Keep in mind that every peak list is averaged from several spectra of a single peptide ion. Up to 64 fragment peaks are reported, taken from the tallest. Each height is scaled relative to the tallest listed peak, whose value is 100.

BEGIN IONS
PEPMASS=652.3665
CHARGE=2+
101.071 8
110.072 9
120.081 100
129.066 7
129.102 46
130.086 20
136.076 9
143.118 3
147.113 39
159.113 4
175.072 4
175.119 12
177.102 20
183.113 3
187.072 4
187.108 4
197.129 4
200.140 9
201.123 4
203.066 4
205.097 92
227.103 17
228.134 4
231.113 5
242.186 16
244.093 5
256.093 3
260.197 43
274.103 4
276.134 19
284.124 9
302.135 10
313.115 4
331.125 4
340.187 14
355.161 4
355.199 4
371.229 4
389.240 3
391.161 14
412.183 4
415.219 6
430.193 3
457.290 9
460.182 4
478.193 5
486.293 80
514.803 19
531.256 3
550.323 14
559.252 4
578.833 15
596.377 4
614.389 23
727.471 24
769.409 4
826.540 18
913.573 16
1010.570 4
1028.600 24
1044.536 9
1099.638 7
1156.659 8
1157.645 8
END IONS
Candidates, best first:
1. FGAN[Deamidated]SVLKPEIK (confidence 0.99)
PTMs: deamidation on N4
Bond coverage: 11 of 11
Protein: Aerobic glycerol-3-phosphate dehydrogenase (glpD, P13035)
Order not fixed by the main ion series: none
Interpreted peaks:
147.113,y1
260.197,y2
389.240,y3
486.293,y4
614.389,y5
727.471,y6
826.540,y7
913.573,y8
457.290,y8(2+)
1028.600,y9
514.803,y9(2+)
1099.638,y10
550.323,y10(2+)
1156.659,y11
578.833,y11(2+)
205.097,b2
276.134,b3
391.161,b4
478.193,b5
1044.536,b10
129.102,y1-18
130.086,y1-17
242.186,y2-18
371.229,y3-18
596.377,y5-18
460.182,b5-18
559.252,b6-18
177.102,a2
101.071,internal-GA-28
129.066,internal-GA
159.113,internal-SV-28
175.072,internal-N[Deamidated]S-28
187.072,internal-AN[Deamidated]
187.108,internal-SV
203.066,internal-N[Deamidated]S
227.103,internal-PE
244.093,internal-GAN[Deamidated]
256.093,internal-AN[Deamidated]S-18
274.103,internal-AN[Deamidated]S
284.124,internal-N[Deamidated]SV-18
302.135,internal-N[Deamidated]SV
331.125,internal-GAN[Deamidated]S
340.187,internal-PEI
355.199,internal-KPE
415.219,internal-N[Deamidated]SVL
120.081,imm(F)
1157.645,y11 M+1

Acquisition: The sample analysed here came from Escherichia coli. Fragmented using HCD.